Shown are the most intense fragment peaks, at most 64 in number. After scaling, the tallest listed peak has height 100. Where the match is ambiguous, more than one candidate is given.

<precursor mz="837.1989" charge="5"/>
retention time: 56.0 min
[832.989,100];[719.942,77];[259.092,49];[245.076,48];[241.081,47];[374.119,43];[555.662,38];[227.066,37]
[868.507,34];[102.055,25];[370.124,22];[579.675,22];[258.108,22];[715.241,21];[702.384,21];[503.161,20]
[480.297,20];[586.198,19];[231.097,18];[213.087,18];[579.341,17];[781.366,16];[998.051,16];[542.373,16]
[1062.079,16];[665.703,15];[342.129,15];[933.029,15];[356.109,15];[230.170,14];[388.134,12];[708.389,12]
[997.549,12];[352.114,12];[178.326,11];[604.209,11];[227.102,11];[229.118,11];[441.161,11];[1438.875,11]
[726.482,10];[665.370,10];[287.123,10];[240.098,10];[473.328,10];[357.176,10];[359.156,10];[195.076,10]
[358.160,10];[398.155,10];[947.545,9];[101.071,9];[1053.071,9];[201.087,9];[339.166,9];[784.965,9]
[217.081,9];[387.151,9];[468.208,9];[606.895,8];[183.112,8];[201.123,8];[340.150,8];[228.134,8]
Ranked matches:
1) (+229.16)-EQY(+79.97)EEEEEAQEEEVQEEAPEPEEK(+229.16)PRPK(+229.16), probability 0.90
PTMs: a TMT 6/10/11-plex tag on the N-terminus, phosphorylation on Y3, a TMT 6/10/11-plex tag on K24 and a TMT 6/10/11-plex tag on K28; Chemical formula: C167[13C]12H277N39[15N]3O70P; Theoretical neutral mass: 4180.9458 Da; Bonds covered: 9 of 27; Observed mass: 4180.958 Da; Peptide ends: one end was not made by the enzyme; Stretches of unproven order: E1-Q15, P19-E20, P21-E22, P25-R26, P27-K28
What each peak is: 473.328 [y2]; 726.482 [y4]; 542.373 [y5++]; 606.895 [y6++]; 1438.875 [y8]; 719.942 [y8++]; 480.297 [y8+++]; 832.989 [y10++]; 555.662 [y10+++]; 868.507 [y11++]; 579.341 [y11+++]; 933.029 [y12++]; 997.549 [y13++]; 665.370 [y13+++]; 1053.071 [y14-NH3++]; 339.166 [internal EVQ-H2O]; 340.150 [internal EEV-H2O]; 357.176 [internal EVQ]; 358.160 [internal EEV]; 370.124 [internal EEE-H2O]; 387.151 [internal QEE]; 388.134 [internal EEE]; 101.071 [imm(Q)]; 102.055 [imm(E)]; 230.170 [intact tag]; 579.675 [y11+++ iso1]; 665.703 [y13+++ iso1]; 998.051 [y13++ iso1]

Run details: Taxonomy: Mus musculus. The sample: strain: C57BL/6J; material: quadriceps muscle; extract: TiO2 phosphopeptide enrichment (acetyl-lysine flow-through); sex: female; mixed groups: young, aged, aged + Corylin, pooled reference. Cleavage enzyme: trypsin. MS/MS acquired on Orbitrap Fusion Lumos.